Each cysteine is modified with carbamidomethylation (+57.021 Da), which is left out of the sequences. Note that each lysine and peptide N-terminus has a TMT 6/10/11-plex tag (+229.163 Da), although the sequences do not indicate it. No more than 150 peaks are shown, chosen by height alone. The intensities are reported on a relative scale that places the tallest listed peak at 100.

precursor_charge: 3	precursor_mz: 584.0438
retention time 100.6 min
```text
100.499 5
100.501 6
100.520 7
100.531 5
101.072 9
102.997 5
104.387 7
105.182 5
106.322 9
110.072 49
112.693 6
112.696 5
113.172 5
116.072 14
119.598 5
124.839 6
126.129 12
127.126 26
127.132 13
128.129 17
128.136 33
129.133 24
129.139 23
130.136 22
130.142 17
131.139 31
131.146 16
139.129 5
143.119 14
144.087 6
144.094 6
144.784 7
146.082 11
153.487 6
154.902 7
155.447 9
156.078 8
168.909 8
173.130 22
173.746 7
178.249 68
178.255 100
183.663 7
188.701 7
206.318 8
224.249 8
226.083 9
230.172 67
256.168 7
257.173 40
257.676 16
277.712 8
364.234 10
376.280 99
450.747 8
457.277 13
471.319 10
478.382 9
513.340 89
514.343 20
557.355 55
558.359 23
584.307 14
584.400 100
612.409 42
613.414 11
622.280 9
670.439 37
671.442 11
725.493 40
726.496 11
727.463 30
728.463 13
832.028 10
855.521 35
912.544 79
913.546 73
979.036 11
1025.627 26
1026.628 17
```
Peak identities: 376.280 -> y1; 513.340 -> y2; 912.544 -> b7; 913.546 -> b7+i; 230.172 -> cleaved tag; 557.355 -> b3; 110.072 -> Imm-H; 612.409 -> y3; 257.173 -> y2^2; 725.493 -> y4; 670.439 -> b4; 855.521 -> b6; 128.136 -> reporter ion; 131.139 -> reporter ion; 727.463 -> b5; 1025.627 -> b8; 127.126 -> reporter ion; 129.133 -> reporter ion; 129.139 -> reporter ion; 558.359 -> b3+i; 130.136 -> reporter ion; 514.343 -> y2+i; 1026.628 -> b8+i; 128.129 -> reporter ion; 130.142 -> reporter ion; 131.146 -> reporter ion; 257.676 -> y2^2+i; 728.463 -> b5+i; 127.132 -> reporter ion; 126.129 -> reporter ion; 613.414 -> y3+i; 671.442 -> b4+i; 726.496 -> y4+i; 101.072 -> Imm-Q
Sequence: LVDLGQGILVHK
Confidence: confident, 99%
Other candidates: none in contention
Calculated mass: 1749.0918 Da
Mass error: +10.1 ppm
Share of listed intensity explained: 65%
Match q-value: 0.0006
From protein: Selenocysteine-specific elongation factor (Dhaf_4266, B8FUK1)
Position in protein: 561-572
Species: Desulfitobacterium hafniense
Termini: one end was not made by the enzyme
Order taken from the database: L1-D3

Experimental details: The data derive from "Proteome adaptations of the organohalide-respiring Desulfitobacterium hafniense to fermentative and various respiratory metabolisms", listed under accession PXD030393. In terms of species, the sample is from Desulfitobacterium hafniense DCB-2. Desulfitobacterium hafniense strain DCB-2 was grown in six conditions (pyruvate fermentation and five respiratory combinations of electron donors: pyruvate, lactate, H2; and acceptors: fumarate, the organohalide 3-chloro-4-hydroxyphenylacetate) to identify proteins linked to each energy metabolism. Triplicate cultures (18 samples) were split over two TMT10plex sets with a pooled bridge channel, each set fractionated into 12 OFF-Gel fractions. The sample: strain: DCB-2; material: cells; extract: OFF-Gel peptide fraction; fraction: 09. Cleaved with trypsin. Note that the data were acquired on Orbitrap Fusion Lumos with HCD fragmentation.